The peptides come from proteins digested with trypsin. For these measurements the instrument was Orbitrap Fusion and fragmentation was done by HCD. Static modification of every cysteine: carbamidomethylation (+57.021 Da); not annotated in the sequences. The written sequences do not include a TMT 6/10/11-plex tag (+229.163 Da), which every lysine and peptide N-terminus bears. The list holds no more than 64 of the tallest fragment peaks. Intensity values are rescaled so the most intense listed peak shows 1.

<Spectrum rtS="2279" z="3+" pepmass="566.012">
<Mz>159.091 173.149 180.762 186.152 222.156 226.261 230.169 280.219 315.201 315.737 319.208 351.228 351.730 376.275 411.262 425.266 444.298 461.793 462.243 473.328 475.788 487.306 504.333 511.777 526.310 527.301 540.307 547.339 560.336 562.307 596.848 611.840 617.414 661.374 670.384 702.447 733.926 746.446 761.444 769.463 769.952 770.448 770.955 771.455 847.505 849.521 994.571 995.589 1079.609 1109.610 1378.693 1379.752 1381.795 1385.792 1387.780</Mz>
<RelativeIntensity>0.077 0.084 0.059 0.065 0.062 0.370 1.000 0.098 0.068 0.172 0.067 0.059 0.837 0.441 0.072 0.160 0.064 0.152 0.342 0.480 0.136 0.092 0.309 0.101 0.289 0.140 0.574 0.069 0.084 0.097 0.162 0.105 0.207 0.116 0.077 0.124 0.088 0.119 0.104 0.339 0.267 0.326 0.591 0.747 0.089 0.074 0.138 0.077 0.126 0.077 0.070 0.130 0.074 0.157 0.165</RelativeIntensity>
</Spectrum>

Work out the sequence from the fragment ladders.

The neutral mass of the precursor (m/z 566.012, 3+) is 1695.014 Da.

From the C-terminus, the y series, with water plus one proton (19.018) as its origin:
y1 376.275: +357.257 = K(+229.16)
y2 504.333: +128.058 = Q
y3 617.414: +113.081 = L/I
y5 847.505: +230.091 = maybe E + T, or M + V; order not shown
y6 994.571: +147.066 = F
y7 1109.610: +115.039 = D
The gap from the last y ion to the whole peptide (MH+) is 586.41, which corresponds to K(+229.16) with the terminal +229.16

In the b series, reading runs from the N-terminus and begins at a proton (1.007):
b2 702.447: +701.440 = maybe D + K(+229.16), after taking off the terminal +229.16; order not shown
b3 849.521: +147.074 = F
b5 1079.609: +230.088 = maybe E + T; order not shown
MH+ less water exceeds the last b ion by 598.40, corresponding to residues left unassigned

Partial sequence: KDF<230.088>LQK. L = Leu or Ile.

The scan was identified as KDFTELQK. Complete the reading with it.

TE accounts for the 230.088 gap (calc. 230.090).
Whole peptide: calculated 1695.018 Da, measured 1695.014.

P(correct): 99%
Ions assigned: 230.169 whole tag, 351.730 b2++, 376.275 y1+, 425.266 b3++, 475.788 b4++, 487.306 y2-NH3+, 504.333 y2+, 540.307 b5++, 560.336 precursor-NH3+++, 596.848 b6++, 617.414 y3+, 702.447 b2+, 847.505 y5+, 849.521 b3+, 994.571 y6+, 1079.609 b5+, 1109.610 y7+